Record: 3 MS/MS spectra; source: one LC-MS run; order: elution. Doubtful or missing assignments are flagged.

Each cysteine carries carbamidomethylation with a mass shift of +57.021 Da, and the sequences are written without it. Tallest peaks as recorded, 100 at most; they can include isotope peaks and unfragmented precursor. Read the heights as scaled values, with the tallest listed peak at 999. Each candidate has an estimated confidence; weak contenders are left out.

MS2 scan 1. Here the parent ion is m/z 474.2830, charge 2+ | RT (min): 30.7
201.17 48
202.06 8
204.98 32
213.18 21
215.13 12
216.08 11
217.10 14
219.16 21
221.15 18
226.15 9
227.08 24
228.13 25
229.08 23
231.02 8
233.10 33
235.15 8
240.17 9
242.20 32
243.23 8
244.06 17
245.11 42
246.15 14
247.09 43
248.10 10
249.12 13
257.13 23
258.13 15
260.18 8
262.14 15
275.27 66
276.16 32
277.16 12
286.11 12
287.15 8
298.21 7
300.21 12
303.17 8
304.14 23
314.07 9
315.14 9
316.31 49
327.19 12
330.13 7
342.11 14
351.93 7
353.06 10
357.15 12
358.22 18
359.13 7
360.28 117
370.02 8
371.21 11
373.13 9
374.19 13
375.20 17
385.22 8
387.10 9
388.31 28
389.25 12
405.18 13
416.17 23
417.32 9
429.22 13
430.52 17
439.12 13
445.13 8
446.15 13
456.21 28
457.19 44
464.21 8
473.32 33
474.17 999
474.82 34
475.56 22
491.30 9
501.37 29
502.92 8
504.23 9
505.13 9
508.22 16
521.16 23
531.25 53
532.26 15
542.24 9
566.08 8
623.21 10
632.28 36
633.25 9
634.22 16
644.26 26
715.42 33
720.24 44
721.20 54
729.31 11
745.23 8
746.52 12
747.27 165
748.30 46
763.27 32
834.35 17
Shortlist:
1. SIDMLIKK, good, 95%
Modifications: none; Elemental formula: C42H78N10O12S; Cleavages seen: 5 of 7; Precursor neutral mass: 946.551 Da
Peak assignments: 201.17: b2 | 275.27: y2 | 298.21: b3-18 | 316.31: b3 | 388.31: y3 | 429.22: b4-18 | 501.37: y4 | 542.24: b5-18 | 747.27: y6 | 748.30: y6 M+1

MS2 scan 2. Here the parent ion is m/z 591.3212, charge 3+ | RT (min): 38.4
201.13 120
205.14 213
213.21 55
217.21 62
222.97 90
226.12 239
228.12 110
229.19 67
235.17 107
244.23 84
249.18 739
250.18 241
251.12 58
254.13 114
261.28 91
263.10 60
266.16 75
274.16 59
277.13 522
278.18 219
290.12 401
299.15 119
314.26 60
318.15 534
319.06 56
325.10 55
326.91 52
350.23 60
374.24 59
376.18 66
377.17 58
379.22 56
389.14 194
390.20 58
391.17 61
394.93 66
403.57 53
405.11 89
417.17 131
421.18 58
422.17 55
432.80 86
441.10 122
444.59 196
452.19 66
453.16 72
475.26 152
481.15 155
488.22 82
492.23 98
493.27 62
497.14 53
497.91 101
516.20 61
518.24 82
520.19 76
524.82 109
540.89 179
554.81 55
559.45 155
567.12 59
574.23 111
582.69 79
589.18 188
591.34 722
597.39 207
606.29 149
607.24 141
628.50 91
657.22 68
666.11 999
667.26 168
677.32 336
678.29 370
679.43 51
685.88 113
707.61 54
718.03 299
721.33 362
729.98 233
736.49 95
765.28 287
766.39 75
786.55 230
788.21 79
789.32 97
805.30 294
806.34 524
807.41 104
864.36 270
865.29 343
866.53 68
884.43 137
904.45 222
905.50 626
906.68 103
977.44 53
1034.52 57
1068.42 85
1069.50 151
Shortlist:
1. SLIQHLGTSEFDRIR, fair, 75%
Precursor neutral mass: 1770.942 Da
Peak assignments: 201.13: b2 | 290.12: b5(2+) | 314.26: b3 | 524.82: y13(3+) or b10-18(2+) | 540.89: y9(2+) | 559.45: y4 | 597.39: y10(2+) | 666.11: y11(2+) | 729.98: y12(2+) | 786.55: y13(2+)

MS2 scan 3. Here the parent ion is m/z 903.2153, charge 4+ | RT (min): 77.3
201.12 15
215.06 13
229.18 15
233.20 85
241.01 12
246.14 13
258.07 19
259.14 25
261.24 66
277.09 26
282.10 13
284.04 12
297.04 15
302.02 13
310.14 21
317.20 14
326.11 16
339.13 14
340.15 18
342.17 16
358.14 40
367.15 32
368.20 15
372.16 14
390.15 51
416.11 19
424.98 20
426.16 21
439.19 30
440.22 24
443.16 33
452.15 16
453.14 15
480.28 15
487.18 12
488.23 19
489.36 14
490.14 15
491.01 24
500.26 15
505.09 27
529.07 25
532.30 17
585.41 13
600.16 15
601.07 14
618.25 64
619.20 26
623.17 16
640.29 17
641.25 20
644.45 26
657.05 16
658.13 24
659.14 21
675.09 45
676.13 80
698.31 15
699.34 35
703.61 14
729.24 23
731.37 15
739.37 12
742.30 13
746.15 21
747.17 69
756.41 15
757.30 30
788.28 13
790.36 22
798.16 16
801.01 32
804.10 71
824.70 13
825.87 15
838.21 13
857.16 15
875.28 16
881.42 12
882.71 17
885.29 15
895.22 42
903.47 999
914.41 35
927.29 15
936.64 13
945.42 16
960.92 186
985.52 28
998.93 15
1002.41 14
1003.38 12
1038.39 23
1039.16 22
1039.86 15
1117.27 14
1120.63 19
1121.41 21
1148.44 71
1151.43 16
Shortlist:
1. IFELDIPVLGICYGMQLMTHYLGGKVEAASQR, good, 90%
Modifications: only the fixed ones; Elemental formula: C162H257N41O46S3; Cleavages seen: 7 of 31; Precursor neutral mass: 3608.832 Da
Peak assignments: 233.20: a2 | 261.24: b2 | 443.16: y4-18 | 532.30: y5 | 600.16: b5-18 | 618.25: b5 | 619.20: b5 M+1 | 731.37: b6 | 742.30: y7-18 | 945.42: y9 | 960.92: y26(3+) | 1002.41: y10 | 1120.63: y20(2+)

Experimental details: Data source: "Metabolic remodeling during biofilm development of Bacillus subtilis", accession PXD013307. The material is from Bacillus subtilis subsp. subtilis NCIB 3610 = ATCC 6051 = DSM 10. The sample: strain: NCIB 3610; material: pellicle biofilm cells; time: 28 h. The protein sample was treated with trypsin for digestion. Fragmentation was done with HCD. Fragments were measured at unit resolution, so match them within 0.5 m/z.